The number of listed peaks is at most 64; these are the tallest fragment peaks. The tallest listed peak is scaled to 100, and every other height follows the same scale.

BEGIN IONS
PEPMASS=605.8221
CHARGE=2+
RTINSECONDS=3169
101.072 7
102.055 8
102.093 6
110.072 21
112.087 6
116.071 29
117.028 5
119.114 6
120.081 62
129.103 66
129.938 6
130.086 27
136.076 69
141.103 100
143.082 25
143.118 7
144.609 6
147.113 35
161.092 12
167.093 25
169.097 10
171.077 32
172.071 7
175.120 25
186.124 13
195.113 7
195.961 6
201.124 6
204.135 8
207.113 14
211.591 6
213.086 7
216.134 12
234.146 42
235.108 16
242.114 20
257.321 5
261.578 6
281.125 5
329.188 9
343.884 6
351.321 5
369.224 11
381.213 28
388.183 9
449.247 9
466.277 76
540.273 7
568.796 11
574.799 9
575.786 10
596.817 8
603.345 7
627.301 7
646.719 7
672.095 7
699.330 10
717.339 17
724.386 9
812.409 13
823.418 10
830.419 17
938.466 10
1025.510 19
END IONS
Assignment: K(cam)SDVETIFSK
Est. probability: 0.60
Competing matches: (cam)-KSDVETIFSK, 0.30
The site of the modification is ambiguous.
Organism: Homo sapiens
Peaks accounted for, assuming the first: Imm-E at 102.055, Imm-F at 120.081, y1-H2O at 129.103, y1-NH3 at 130.086, y1 at 147.113, y2-H2O at 216.134, y2 at 234.146, y3 at 381.213, b3 at 388.183, precursor-H2O^2+ at 596.817, b6-H2O at 699.330, b6 at 717.339, y6 at 724.386, b7-H2O at 812.409, b7 at 830.419, y9 at 1025.510

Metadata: The study's record names Escherichia coli and Homo sapiens. The sample: strain: HEK-293; material: cells; method: Q Exactive, data-dependent HCD, unlabeled. enzyme=trypsin. Tandem mass spectra were obtained by HCD.